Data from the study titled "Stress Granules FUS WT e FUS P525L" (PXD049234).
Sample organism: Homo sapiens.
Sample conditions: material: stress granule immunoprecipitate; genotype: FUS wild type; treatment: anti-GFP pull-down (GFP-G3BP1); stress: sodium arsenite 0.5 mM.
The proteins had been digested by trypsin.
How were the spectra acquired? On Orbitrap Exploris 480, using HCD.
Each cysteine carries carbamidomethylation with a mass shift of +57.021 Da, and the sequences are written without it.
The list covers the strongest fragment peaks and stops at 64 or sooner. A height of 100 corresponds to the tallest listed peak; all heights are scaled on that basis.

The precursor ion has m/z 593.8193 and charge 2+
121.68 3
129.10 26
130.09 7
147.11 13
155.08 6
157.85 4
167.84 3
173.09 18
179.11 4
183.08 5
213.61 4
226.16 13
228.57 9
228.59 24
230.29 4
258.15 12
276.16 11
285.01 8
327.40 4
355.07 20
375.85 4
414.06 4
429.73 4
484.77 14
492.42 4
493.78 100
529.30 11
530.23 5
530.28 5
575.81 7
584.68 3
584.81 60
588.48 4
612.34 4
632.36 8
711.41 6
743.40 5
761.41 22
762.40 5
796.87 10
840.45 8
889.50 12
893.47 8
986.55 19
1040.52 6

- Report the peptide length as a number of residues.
  Length: 10 residues.

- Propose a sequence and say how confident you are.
  EAPKEEKVEK (firm)

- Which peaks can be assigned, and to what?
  [(147.11, "y1"), (276.16, "y2"), (632.36, "y5"), (761.41, "y6"), (889.50, "y7"), (986.55, "y8"), (493.78, "y8^2"), (529.30, "y9^2"), (1040.52, "b9"), (129.10, "y1-18"), (130.09, "y1-17"), (258.15, "y2-18"), (743.40, "y6-18"), (484.77, "y8-18^2"), (183.08, "b2-18"), (893.47, "b8-18"), (173.09, "a2"), (584.81, "parent-18^2"), (226.16, "PK internal"), (612.34, "PKEEK internal"), (711.41, "PKEEKV internal")]

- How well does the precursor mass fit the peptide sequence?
  Theory gives m/z 593.8193; the error is then -0.1 ppm.